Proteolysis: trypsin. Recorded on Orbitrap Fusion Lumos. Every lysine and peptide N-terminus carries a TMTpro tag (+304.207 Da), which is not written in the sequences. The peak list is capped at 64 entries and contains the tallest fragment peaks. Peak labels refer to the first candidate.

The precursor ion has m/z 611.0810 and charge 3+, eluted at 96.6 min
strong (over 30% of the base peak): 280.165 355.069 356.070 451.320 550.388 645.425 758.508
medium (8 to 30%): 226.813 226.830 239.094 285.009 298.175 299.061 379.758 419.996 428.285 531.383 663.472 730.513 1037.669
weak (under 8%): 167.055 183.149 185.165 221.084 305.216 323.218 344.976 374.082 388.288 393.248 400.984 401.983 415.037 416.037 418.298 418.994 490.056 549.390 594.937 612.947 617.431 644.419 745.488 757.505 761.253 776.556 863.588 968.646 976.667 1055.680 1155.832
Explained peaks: 451.32: y1 +K | 550.39: y2 +V | 663.47: y3 +L | 776.56: y4 +I | 863.59: y5 +S | 976.67: y6 +L | 418.30: b1 +L | 531.38: b2 +L | 645.43: b3 +N | 758.51: b4 +L | 968.65: b6 +PL | 1055.68: b7 +S | 1037.67: b7-H2O | 617.43: a3 | 730.51: a4 | 280.17: PLS-H2O internal | 298.18: PLS internal | 305.22: intact tag
Candidate peptides:
1) LLNLPLSILVK | 99%
Formula: C75[13C]14H157N15[15N]4O20
Precursor error: +0.5 ppm
Explained intensity: 52%
Backbone bonds with an ion: 10 of 10
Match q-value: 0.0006
Stretches of unproven order: none